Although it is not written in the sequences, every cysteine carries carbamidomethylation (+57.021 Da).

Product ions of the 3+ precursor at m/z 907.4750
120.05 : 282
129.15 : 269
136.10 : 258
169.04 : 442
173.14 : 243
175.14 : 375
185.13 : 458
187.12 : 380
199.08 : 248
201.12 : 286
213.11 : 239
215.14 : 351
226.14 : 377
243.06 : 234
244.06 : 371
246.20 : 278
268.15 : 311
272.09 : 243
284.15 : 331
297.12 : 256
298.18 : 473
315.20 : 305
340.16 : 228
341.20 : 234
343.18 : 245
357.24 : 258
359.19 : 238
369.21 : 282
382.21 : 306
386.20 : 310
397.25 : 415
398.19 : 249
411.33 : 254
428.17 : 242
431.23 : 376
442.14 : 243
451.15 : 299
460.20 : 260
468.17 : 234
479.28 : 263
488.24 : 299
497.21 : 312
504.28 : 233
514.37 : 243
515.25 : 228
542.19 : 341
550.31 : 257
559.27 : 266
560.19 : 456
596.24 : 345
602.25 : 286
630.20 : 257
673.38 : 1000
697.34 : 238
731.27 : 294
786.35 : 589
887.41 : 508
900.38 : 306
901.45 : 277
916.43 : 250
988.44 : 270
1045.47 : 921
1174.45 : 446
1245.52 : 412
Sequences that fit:
- VSVGATVTIMCAATLAEGTTIIENAAR (prob. 99%)
Chemical formula: C114H198N32O40S2
Calculated monoisotopic mass: 2719.3885 Da
Mass error: +5.4 ppm
Matched intensity: 36%
Cleavages seen: 13 of 26
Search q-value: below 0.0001
Precursor neutral mass: 2719.403 Da
Residues the ladder does not order: V1-S2, V3-G4, A5-L15, N24-A25
What each peak is: 673.38 y6, 1045.47 y10, 786.35 y7, 887.41 y8, 560.19 y5, 1174.45 y11, 169.04 b2-H2O, 1245.52 y12, 187.12 b2, 431.23 y4, 175.14 y1, 497.21 b6-H2O, 268.15 b3-H2O, 246.20 y2, 988.44 y9, 343.18 b4, 697.34 b8-H2O

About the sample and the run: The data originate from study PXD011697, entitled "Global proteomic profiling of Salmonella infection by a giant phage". This sample is of Salmonella phage SPN3US origin. Sample details: material: cells; medium: M9CA medium with glucose. Proteins were digested with trypsin. Instrument for these spectra: Orbitrap Fusion Lumos. MS2 resolution: low (0.5 m/z tolerance).